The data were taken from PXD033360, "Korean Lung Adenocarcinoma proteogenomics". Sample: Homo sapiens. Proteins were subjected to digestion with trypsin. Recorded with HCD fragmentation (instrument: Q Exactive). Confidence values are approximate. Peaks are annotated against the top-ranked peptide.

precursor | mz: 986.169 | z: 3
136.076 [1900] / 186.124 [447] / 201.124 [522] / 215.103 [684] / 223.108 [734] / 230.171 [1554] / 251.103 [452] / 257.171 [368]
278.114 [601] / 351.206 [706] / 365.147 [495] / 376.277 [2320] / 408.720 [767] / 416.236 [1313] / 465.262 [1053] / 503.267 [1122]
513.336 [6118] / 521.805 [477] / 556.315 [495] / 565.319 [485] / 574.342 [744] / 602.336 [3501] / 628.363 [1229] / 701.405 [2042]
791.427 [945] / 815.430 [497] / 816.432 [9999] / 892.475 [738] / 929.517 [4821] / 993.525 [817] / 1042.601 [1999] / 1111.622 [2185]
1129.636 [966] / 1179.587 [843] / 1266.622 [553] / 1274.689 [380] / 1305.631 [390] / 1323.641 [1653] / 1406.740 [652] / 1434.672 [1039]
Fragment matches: y1 at 376.28, y2 at 513.34, y2++ at 257.17, y3 at 628.36, y4 at 791.43, y5 at 892.48, y6 at 993.53, y8 at 1179.59, y9 at 1266.62, y10 at 1323.64, b2 at 416.24, b3 at 503.27, b4 at 602.34, b5 at 701.41, b6 at 816.43, b7 at 929.52, b8 at 1042.60, b9 at 1129.64, b11 at 1406.74, y10-H2O at 1305.63, y11-NH3 at 1434.67, b9-H2O at 1111.62, b10-H2O at 1274.69, a4 at 574.34, int(LS) at 201.12, int(VD) at 215.10, int(SY-CO) at 223.11, int(SY) at 251.10, int(YN) at 278.11, int(SYN) at 365.15, imm. Y at 136.08, cleaved tag at 230.17
Peptide: [+229.1629]-ADSVVDLLSYNVQGSGETTYDHK[+229.1629] - firm
PTMs: a TMT 6/10/11-plex tag on the N-terminus and a TMT 6/10/11-plex tag on K23 | Elemental formula: C123[13C]8H204N30[15N]2O45 | Intensity explained: 92% | Backbone bonds with an ion: 18 of 22 | Protein: Apolipoprotein B-100 (APOB, P04114) | Protein's organism: Homo sapiens | Order not shown by the fragments: A1-D2, Y10-N11, V12-Q13, G16-E17